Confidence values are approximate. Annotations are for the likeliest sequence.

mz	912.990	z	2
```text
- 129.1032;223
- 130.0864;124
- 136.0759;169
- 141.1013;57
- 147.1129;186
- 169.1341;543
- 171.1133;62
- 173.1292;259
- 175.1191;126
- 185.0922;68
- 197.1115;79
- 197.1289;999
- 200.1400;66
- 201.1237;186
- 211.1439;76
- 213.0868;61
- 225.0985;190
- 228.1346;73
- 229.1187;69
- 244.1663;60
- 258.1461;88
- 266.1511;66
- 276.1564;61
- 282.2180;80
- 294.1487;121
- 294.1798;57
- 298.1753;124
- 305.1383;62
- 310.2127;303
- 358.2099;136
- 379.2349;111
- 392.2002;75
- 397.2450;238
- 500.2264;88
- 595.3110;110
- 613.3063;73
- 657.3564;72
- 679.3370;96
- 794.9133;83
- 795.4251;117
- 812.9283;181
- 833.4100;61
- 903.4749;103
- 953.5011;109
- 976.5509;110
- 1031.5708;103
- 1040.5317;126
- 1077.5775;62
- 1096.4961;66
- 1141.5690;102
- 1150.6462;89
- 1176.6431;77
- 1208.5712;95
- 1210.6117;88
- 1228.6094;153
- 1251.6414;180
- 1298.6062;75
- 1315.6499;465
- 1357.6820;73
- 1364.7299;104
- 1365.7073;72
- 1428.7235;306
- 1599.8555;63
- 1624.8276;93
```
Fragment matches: y1 at 147.1129, y2 at 294.1487, y5 at 595.3110, y7 at 795.4251, y9 at 953.5011, y10 at 1040.5317, y11 at 1141.5690, y12 at 1228.6094, y13 at 1315.6499, y14 at 1428.7235, y16 at 1624.8276, y16++ at 812.9283, b2 at 201.1237, b3 at 298.1753, b4 at 397.2450, y1-H2O at 129.1032, y1-NH3 at 130.0864, y11-CH4SO at 1077.5775, y12-H2O at 1210.6117, y13-CH4SO at 1251.6414, y13-NH3 at 1298.6062, y14-CH4SO at 1364.7299, b4-H2O at 379.2349, a2 at 173.1292, int(IPV) at 310.2127
Proposed sequence: SIPVISSTSSASLSTLM(ox)K
P(correct): 0.99
Modified residues: oxidation on M17
Chemical formula: C77H137N19O29S
Calculated monoisotopic mass: 1823.9550 Da
Share of listed intensity explained: 47%
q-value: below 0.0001
Taxon: Mus musculus
Measured neutral mass: 1823.965 Da
Order taken from the database: S1-I2, S10-A11, S12-L13, S14-L16

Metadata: Sample source (organism): Mus musculus. Proteins were proteolysed with trypsin. Instrument: Q Exactive Plus, HCD.